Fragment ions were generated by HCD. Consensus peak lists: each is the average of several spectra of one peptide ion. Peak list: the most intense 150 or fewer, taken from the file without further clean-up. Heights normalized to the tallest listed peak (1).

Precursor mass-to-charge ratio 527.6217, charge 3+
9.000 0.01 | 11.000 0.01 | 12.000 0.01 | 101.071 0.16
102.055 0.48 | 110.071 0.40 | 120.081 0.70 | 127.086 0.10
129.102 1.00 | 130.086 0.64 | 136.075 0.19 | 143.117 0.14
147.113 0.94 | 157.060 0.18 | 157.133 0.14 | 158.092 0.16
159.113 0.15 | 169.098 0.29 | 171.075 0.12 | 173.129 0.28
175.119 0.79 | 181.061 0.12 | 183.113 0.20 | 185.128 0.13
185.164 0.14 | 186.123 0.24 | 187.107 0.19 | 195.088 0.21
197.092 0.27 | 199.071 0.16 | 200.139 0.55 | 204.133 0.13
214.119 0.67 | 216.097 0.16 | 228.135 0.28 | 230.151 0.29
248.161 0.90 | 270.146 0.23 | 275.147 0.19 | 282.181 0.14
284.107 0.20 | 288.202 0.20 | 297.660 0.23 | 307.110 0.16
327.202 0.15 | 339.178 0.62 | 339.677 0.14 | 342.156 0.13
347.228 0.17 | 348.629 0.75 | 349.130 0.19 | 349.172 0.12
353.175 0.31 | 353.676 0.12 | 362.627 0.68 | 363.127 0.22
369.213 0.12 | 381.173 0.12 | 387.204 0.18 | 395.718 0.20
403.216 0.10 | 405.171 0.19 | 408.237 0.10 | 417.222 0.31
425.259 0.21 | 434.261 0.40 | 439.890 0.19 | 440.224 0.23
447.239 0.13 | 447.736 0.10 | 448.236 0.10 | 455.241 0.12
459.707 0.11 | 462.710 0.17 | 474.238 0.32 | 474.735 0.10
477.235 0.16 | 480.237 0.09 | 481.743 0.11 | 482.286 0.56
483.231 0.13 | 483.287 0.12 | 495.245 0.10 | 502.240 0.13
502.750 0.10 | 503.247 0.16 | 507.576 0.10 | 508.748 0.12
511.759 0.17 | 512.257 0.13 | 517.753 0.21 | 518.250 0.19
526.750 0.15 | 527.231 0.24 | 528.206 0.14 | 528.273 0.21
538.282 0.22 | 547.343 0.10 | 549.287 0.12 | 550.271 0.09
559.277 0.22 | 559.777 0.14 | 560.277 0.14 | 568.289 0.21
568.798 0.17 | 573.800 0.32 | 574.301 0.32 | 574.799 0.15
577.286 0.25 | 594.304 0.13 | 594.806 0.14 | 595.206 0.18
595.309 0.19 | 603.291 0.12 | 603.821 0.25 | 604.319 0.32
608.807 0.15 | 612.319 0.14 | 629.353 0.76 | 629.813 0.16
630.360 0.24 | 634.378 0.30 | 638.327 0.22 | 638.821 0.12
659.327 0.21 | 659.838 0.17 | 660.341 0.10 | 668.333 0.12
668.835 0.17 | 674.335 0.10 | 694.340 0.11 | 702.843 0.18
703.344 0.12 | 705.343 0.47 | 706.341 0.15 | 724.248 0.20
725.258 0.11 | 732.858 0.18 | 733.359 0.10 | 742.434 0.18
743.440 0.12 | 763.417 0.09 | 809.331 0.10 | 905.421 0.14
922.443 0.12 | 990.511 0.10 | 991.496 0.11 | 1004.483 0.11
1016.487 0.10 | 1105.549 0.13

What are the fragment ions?
y1: 147.113
y2: 248.161
y3: 347.228
y4: 434.261
y5: 547.343
y6: 634.378
y7: 763.417
b2: 214.119
b3: 327.202
y1-H2O: 129.102
y1-NH3: 130.086
y2-H2O: 230.151
b2-NH3: 197.092
a2: 186.123
imm Q: 101.071
imm E: 102.055

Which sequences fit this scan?
1. VNLVEQLESLSVTK plus a sodium ion in place of a proton (+21.982 Da), site not determined (secure, 99%)

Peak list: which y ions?
y1, y2, y3, y4, y5, y6 and y7.

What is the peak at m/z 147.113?
That's y1 at m/z 147.113, in other words the last residue (K), charge 1+.